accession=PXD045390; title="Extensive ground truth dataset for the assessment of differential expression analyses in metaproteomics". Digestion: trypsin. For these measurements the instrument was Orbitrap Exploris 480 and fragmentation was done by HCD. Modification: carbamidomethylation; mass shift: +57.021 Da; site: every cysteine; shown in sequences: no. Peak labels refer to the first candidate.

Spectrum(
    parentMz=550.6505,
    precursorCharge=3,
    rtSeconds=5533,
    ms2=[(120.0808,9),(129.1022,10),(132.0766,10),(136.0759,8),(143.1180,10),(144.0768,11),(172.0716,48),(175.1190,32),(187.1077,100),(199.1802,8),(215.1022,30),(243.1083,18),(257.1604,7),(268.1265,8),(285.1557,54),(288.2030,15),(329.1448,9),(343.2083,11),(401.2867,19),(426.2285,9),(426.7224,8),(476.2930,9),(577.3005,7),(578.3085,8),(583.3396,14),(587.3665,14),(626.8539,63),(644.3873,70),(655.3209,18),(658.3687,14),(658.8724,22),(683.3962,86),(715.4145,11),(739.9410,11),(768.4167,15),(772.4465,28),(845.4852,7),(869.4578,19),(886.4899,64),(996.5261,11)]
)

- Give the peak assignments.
  a2 = 144.08 | b2 = 172.07 | y1 = 175.12 | a3 = 257.16 | b3-NH3 = 268.13 | b3 = 285.16 | y3 = 343.21 | y8++ = 476.29 | y10++ = 583.34 | y11++ = 626.85 | y12++ = 683.40 | y13++ = 739.94

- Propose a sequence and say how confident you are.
  NGLLSVDLIRPEPAR
Confidence: confident
Looks chimeric with: DVNQGWLLR [z=2] - b2 = 215.10 | y2 = 288.20 | b3 = 329.14 | y3 = 401.29 | y4 = 587.37 | y5 = 644.39 | y6 = 772.45 | y7 = 886.49